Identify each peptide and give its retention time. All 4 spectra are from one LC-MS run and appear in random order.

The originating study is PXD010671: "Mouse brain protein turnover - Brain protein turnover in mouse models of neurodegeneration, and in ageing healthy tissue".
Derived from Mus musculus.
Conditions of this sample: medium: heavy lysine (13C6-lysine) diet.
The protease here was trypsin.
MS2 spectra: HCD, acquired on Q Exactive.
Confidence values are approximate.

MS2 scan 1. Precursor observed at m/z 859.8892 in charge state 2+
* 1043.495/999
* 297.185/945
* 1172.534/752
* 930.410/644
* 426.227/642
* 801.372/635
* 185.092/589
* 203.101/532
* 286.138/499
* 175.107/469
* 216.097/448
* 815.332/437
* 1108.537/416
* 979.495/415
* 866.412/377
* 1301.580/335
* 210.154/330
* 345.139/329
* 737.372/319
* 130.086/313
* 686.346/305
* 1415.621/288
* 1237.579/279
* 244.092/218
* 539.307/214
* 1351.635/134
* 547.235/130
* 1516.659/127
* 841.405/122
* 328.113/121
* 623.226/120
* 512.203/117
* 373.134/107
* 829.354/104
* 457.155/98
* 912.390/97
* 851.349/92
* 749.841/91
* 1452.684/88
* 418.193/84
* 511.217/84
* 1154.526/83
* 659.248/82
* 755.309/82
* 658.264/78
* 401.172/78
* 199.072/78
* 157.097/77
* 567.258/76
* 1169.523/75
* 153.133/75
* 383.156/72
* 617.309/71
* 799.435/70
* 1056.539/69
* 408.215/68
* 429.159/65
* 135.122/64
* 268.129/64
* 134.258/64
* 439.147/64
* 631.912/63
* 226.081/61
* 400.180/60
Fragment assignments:
y1 +K[+6.0201]	153.13
y2 +G	210.15
y3 +S	297.19
y4 +E	426.23
y5 +L	539.31
y6 +M[+15.9949]	686.35
y7 +D	801.37
y8 +E	930.41
y9 +L	1043.50
y10 +E	1172.53
y11 +E	1301.58
y12 +N	1415.62
y13 +T	1516.66
b2 +TT	203.10
b4 +TN	418.19
b5 +E	547.24
y1-H2O	135.12
y4-H2O	408.22
y7-CH4SO	737.37
y8-CH4SO	866.41
y8-H2O	912.39
y9-CH4SO	979.50
y10-CH4SO	1108.54
y10-H2O	1154.53
y11-CH4SO	1237.58
y13-H2O^2	749.84
b2-H2O	185.09
b3-H2O	286.14
b4-H2O	400.18
b6-H2O	658.26
b6-NH3	659.25
a2	175.11
int(TN)	216.10
int(NE-H2O)	226.08
int(NE)	244.09
int(TNE)	345.14
int(NEE)	373.13
Candidate peptides: {"TTTNEELEDM[+15.9949]LESGK[+6.0201]": "99%"}
Recorded at 37.9 min

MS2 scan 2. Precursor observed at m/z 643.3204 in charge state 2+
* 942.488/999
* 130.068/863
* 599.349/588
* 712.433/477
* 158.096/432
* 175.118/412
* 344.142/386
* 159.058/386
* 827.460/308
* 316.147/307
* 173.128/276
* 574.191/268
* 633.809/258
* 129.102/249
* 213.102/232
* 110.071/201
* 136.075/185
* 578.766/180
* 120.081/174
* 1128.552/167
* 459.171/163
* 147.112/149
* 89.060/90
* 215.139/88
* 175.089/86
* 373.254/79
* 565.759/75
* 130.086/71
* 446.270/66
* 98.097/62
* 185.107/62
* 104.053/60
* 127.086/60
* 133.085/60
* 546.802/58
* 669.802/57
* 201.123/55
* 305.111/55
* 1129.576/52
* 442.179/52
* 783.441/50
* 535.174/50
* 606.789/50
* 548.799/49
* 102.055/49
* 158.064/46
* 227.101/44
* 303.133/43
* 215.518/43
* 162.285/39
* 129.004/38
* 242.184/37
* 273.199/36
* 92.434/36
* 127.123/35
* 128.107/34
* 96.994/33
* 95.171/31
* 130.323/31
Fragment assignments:
y1 +R	175.12
y3 +VV	373.25
y5 +PE	599.35
y6 +L	712.43
y7 +D	827.46
y8 +D	942.49
b1 +[+26.0157]-M	158.06
b2 +W	344.14
b3 +D	459.17
b4 +D	574.19
a1	130.07
a2	316.15
int(PE)	227.10
imm. E	102.06
imm. M	104.05
Candidate peptides: {"[+26.0157]-MWDDLPEVVR": "85%", "something unlisted": "15%"}
Recorded at 57.1 min

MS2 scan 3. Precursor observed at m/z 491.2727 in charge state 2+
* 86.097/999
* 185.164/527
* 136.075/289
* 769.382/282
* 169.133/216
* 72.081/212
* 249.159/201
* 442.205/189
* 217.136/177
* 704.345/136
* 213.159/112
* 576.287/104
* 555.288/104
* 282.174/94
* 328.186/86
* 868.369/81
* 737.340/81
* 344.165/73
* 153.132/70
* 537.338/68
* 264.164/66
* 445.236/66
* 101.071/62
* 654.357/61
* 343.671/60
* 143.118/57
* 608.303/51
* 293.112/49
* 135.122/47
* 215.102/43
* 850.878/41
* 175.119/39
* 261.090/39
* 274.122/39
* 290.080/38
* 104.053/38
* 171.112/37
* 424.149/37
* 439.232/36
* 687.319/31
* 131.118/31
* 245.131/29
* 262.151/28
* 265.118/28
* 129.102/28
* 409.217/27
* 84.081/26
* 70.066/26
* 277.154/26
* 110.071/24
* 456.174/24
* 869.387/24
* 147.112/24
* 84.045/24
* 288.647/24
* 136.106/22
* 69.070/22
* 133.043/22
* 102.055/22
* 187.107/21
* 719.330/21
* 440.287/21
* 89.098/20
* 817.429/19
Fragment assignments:
y1 +K[+6.0201]	153.13
y2 +E	282.17
y3 +C[+57.0215]	442.21
y4 +I	555.29
y5 +V	654.36
y6 +D	769.38
b2 +LV	213.16
b3 +D	328.19
y1-H2O	135.12
y1-NH3	136.11
y2-H2O	264.16
a2	185.16
int(VD-CO)	187.11
int(VD)	215.10
int(IC[+57.0215])	274.12
int(C[+57.0215]E)	290.08
imm. V	72.08
imm. E-H2O	84.05
imm. L/I	86.10
imm. E	102.06
imm. C(cam)	133.04
Candidate peptides: {"LVDVIC[+57.0215]EK[+6.0201]": "99%"}
Recorded at 35.8 min

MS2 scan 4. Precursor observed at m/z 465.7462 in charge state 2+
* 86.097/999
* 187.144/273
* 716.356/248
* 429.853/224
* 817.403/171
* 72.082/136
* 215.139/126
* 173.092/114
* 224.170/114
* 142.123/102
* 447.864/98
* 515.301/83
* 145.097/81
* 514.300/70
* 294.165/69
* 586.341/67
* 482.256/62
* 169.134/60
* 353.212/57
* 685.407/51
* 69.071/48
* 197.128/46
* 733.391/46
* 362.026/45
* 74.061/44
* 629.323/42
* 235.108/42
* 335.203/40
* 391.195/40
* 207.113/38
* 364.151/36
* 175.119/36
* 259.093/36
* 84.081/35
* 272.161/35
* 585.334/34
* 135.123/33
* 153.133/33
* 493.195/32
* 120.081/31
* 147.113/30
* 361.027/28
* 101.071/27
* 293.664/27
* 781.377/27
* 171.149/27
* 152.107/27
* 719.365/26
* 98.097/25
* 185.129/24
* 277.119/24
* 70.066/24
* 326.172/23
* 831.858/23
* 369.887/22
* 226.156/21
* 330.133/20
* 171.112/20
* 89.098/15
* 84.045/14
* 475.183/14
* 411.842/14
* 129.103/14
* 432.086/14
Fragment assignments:
y1 +K[+6.0201]	153.13
y2 +A	224.17
y3 +E	353.21
y4 +E	482.26
y5 +F	629.32
y6 +S	716.36
y7 +T	817.40
b2 +IT	215.14
y1-H2O	135.12
y3-H2O	335.20
b2-H2O	197.13
a2	187.14
int(SF-CO)	207.11
int(SF)	235.11
int(EE)	259.09
int(FE)	277.12
int(SFE)	364.15
int(SFEE)	493.20
imm. T	74.06
imm. E-H2O	84.05
imm. L/I	86.10
imm. F	120.08
Candidate peptides: {"ITSFEEAK[+6.0201]": "99%"}
Recorded at 29.0 min